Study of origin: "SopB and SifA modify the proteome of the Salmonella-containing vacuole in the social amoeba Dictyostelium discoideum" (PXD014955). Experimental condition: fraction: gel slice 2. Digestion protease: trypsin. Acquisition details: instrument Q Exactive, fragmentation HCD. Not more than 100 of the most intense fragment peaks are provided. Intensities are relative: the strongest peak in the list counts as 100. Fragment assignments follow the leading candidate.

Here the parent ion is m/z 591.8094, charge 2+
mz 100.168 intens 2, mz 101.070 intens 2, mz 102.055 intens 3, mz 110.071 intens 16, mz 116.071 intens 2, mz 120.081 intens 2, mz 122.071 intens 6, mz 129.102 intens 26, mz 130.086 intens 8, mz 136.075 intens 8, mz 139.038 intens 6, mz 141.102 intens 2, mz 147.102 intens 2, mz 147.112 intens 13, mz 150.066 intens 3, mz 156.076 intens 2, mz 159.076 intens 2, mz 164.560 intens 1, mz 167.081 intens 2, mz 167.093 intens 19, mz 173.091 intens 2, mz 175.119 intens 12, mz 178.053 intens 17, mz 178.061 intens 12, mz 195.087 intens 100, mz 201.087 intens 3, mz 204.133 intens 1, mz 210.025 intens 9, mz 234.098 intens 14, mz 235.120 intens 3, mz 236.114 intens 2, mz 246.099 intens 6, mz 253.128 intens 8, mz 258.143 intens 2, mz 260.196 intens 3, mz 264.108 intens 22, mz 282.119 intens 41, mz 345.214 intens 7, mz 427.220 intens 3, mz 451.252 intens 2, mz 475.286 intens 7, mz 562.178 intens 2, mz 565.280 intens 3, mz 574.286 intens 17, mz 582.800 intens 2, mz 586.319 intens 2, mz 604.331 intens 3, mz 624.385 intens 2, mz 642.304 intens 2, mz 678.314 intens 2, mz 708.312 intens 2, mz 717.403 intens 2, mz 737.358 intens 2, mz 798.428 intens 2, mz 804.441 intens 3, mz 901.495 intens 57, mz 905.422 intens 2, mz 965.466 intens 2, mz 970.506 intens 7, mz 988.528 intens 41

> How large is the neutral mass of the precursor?
It is 1181.604 Da, since (m/z − 1.00728) × 2 gives that value.

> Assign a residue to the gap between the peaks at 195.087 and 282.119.
The spacing of 87.032 matches serine (S), whose residue mass is 87.032.

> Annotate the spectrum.
y1 +K: 147.112
y2 +L: 260.196
y4 +QS: 475.286
y5 +E: 604.331
y7 +SL: 804.441
y8 +P: 901.495
y8++: 451.252
y9 +S: 988.528
b2 +GH: 195.087
b3 +S: 282.119
y1-H2O: 129.102
y1-NH3: 130.086
y5-H2O: 586.319
b3-H2O: 264.108
a2: 167.093
precursor-H2O++: 582.800
int(PSLE): 427.220
int(PSLEQS): 642.304
immonium Q: 101.070
immonium E: 102.055
immonium H: 110.071

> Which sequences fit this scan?
- GHSPSLEQSLK, firm, 99%

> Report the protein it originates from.
Uncharacterized abhydrolase domain-containing protein DDB_G0269086 (DDB_G0269086, Q55EQ3, Dictyostelium discoideum), residues 74 to 84.

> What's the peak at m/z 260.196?
The signal at m/z 260.196 corresponds to y2, namely the last 2 residues (LK), charge 1+.

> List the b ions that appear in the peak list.
b2 and b3.